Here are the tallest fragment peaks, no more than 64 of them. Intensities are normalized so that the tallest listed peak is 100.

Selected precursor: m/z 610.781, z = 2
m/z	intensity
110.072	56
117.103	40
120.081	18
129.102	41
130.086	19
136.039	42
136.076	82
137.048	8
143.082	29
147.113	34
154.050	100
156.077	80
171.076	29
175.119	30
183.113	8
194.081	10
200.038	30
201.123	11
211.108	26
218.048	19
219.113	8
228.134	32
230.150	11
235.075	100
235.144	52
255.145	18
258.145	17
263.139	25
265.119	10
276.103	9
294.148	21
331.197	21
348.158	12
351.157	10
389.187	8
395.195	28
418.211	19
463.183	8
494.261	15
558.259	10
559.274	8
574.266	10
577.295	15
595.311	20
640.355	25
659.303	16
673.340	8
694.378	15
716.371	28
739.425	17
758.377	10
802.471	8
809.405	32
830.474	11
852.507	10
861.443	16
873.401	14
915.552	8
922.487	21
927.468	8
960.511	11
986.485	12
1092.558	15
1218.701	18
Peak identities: 129.102 is y1-H2O+ | 130.086 is y1-NH3+ | 136.076 is imm. Y | 147.113 is y1+ | 171.076 is b2-CH4SO+ | 230.150 is y2-CH4SO+ | 235.075 is b2+ | 294.148 is y2+ | 331.197 is y3-CH4SO+ | 348.158 is b3+ | 395.195 is y3+ | 463.183 is b4+ | 494.261 is y4-CH4SO+ | 558.259 is y4+ | 595.311 is y5-CH4SO+ | 659.303 is y5+ | 694.378 is y6-CH4SO+ | 758.377 is y6+ | 809.405 is y7-CH4SO+ | 873.401 is y7+ | 922.487 is y8-CH4SO+ | 986.485 is y8+
Candidates:
* SM(ox)IDVTYTM(ox)K: 99%
Modifications: oxidation on M2 and oxidation on M9; Theoretical neutral mass: 1219.5465 Da; Share of listed intensity explained: 38%; Measured neutral mass: 1219.547 Da; Order not shown by the fragments: S1-M2

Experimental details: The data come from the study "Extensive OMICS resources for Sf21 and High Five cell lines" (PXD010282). Organisms in this study: Spodoptera frugiperda and Trichoplusia ni. Recorded for this sample: strain: Sf21; material: cells; extract: tryptic peptides, high pH reversed-phase prefractionated; method: MaxQuant Andromeda peak list, HCD FTMS. Cleaved with trypsin. Multiply charged fragments may be listed at their singly charged m/z, since the data were charge-deconvoluted.